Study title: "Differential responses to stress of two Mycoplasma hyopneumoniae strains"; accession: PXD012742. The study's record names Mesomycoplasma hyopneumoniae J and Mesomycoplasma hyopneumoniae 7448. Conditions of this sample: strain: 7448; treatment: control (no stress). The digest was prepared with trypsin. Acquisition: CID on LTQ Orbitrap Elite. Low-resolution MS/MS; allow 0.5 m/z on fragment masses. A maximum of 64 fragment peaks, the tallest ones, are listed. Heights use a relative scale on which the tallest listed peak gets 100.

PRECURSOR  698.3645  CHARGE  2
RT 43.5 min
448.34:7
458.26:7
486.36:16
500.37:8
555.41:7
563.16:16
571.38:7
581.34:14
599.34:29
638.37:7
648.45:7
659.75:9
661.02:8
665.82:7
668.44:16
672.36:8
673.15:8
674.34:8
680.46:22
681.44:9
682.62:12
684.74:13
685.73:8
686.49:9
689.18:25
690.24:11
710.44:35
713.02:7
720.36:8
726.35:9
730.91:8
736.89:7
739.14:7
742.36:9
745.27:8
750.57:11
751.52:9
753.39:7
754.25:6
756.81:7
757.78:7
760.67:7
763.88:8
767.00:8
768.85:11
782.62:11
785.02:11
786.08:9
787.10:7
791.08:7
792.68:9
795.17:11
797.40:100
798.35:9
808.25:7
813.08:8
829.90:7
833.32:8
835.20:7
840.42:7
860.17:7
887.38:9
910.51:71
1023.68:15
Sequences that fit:
* VSDALLSFDFGPK | near certain
Modifications: none; Theoretical neutral mass: 1394.7082 Da; Mass error: +4.5 ppm; Neutral mass: 1394.714 Da
Fragment assignments: y4 at 448.34, a5 at 458.26, b5 at 486.36, y5 at 563.16, b6-H2O at 581.34, b6 at 599.34, b7-H2O at 668.44, b7 at 686.49, y6 at 710.44, y7 at 797.40, y7 M+1 at 798.35, y8 at 910.51, y9 at 1023.68